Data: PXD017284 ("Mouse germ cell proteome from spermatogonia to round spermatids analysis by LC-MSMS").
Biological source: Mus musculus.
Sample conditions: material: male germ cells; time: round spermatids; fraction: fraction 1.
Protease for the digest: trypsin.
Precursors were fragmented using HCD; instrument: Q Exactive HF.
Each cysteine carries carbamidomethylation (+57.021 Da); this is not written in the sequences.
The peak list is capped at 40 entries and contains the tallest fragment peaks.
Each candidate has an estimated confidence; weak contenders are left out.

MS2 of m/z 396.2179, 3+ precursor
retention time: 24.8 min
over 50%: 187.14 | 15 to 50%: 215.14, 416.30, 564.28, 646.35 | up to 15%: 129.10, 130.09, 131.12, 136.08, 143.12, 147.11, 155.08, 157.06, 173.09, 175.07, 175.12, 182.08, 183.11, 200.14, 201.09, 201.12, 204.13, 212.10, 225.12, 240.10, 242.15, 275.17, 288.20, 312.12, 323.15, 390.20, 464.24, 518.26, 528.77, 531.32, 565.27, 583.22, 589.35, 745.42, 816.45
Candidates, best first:
* LQEAVDDLRK | near certain
Modifications: none; Molecular formula: C50H87N15O18; Calculated monoisotopic mass: 1185.6354 Da; Explained intensity: 31%; Backbone bonds with an ion: 7 of 9; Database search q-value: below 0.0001; Organism: Mus musculus; Observed mass: 1185.632 Da
Matched peaks: 129.10 (y1-H2O), 130.09 (y1-NH3), 147.11 (y1), 200.14 (y3-NH3^2), 225.12 (b2-NH3), 242.15 (b2), 416.30 (y3), 528.77 (y9-NH3^2), 531.32 (y4), 646.35 (y5), 745.42 (y6), 816.45 (y7)
Probable co-eluting peptide: ANHMEVLDAGK (3+, m/z 395.53): 204.13 (y2), 275.17 (y3), 323.15 (b3), 390.20 (y4), 583.22 (b5)